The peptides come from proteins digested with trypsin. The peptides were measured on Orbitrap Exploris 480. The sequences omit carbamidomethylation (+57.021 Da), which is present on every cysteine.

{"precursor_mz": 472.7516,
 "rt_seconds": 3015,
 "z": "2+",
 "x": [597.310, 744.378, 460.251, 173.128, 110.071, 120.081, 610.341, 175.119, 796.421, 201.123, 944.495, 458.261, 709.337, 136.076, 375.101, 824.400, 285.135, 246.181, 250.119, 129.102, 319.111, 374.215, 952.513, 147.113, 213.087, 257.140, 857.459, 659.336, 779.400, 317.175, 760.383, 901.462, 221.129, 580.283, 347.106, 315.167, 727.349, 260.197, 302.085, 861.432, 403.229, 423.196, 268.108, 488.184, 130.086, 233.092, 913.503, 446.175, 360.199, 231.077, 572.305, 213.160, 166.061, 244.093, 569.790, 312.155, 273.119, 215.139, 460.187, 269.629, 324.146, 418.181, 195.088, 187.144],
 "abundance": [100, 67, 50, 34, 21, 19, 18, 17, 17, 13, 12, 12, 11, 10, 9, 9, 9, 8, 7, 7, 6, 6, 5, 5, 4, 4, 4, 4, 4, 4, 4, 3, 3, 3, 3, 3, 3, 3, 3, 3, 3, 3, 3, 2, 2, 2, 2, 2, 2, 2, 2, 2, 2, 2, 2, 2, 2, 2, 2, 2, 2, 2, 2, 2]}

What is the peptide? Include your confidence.
SLFHGLDR, secure, 99%

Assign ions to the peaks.
110.071 H immonium | 120.081 F immonium | 173.128 a2 | 175.119 y1 | 195.088 int(HG) | 201.123 b2 | 257.140 int(FH-CO) | 273.119 y2-NH3 | 285.135 int(FH) | 403.229 y3 | 423.196 int(HGLD) | 460.251 y4 | 580.283 y5-NH3 | 597.310 y5 | 727.349 y6-NH3 | 744.378 y6 | 857.459 y7 | 944.495 prec

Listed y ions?
y1, y3, y4, y5, y6 and y7.

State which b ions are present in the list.
b2.

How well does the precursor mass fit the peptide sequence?
The deviation from the calculated m/z of 472.7511 is +1.1 ppm.

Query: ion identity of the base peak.
m/z 597.310 is identified as y5, representing the last 5 residues (HGLDR), charge 1+.